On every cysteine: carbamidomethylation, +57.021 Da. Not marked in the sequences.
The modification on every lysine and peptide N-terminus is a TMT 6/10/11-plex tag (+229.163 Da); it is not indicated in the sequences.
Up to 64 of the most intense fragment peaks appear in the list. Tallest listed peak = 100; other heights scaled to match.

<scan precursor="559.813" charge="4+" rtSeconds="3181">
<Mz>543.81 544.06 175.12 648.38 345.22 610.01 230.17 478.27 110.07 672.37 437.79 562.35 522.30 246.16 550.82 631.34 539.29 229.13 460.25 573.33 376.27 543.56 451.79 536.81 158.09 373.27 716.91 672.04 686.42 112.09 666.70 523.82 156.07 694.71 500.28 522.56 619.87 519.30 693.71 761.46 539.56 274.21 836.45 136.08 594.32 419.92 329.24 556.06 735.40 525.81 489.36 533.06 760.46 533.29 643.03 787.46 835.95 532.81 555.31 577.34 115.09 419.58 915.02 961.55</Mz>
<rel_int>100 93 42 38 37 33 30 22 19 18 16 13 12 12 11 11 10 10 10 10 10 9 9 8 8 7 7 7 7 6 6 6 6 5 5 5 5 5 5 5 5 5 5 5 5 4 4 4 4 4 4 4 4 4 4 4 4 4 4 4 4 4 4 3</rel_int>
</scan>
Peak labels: y1 +R (175.12) | y2 +A (246.16) | y3 +V (345.22) | y4 +D (460.25) | y5 +I (573.33) | y6 +L (686.42) | y7 +T (787.46) | y9++ +RE (536.81) | y10++ +D (594.32) | b1 +V (329.24) | b4++ +SKE (451.79) | b10+++ (555.31) | b12+++ +ID (631.34) | y1-NH3 (158.09) | y2-NH3 (229.13) | p-CH4SO++++ (543.81) | internal RETL (500.28) | imm(R-NH3) (112.09) | intact tag (230.17) | p-CH4SO++++ 13C (544.06)
Likeliest peptide: VSKEM(ox)DRETLIDVAR
Est. probability: 99%
Chemical formula: C89[13C]8H168N24[15N]2O31S
Monoisotopic mass: 2235.2299 Da
Explained intensity: 53%
Protein: T-complex protein 1 subunit zeta (Cct6a, P80317)
Measured neutral mass: 2235.223 Da
Stretches of unproven order: S2-E4, R7-E8

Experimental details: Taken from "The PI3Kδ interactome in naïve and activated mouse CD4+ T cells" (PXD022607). Biological source: Mus musculus. The sample: material: CD4+ T cell blasts; extract: streptavidin affinity purification; mixed: p110δ-AviTag vs control pull-down, unstimulated vs TCR-stimulated. Proteins were digested with trypsin. Recorded with HCD fragmentation (instrument: Q Exactive Plus).